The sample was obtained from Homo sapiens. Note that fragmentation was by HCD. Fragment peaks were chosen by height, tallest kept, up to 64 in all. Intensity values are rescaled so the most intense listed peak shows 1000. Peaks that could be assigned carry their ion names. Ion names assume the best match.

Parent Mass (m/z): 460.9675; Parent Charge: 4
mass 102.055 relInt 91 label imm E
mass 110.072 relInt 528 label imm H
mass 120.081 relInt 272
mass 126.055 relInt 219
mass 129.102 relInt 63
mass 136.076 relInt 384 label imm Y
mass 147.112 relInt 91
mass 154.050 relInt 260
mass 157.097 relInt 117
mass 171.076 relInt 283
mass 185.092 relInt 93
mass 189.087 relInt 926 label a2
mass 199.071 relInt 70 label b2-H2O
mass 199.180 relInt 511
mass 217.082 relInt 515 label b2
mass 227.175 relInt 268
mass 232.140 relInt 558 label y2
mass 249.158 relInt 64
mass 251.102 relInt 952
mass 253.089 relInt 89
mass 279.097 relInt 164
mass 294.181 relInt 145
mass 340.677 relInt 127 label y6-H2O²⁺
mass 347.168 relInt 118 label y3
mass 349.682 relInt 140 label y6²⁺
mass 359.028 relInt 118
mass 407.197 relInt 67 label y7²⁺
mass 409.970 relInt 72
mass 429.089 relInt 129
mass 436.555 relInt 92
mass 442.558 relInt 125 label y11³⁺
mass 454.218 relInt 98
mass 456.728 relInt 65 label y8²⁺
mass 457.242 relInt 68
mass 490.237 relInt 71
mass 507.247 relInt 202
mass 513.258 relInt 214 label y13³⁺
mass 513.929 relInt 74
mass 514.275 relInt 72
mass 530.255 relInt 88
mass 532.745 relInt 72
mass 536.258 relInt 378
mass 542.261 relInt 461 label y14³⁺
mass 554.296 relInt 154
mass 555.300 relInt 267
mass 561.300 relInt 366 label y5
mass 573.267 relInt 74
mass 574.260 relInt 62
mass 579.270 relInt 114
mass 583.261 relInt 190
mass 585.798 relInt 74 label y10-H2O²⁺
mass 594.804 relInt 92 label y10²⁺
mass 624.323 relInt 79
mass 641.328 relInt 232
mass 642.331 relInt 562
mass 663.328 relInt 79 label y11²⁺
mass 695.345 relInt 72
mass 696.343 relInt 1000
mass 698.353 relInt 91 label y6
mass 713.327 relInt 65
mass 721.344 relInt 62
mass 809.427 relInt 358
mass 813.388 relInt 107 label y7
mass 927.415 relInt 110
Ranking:
1) SESPDHYLVDHTLDGR	high, 99%
Formula: C78H117N23O29
Calculated monoisotopic mass: 1839.8388 Da
Bond coverage: 10 of 15
Source protein: Fatty acid synthase (FASN, P49327)
Measured neutral mass: 1839.841 Da
Order not shown by the fragments: S1-E2, P4-D5, Y7-L8, T12-L13, G15-R16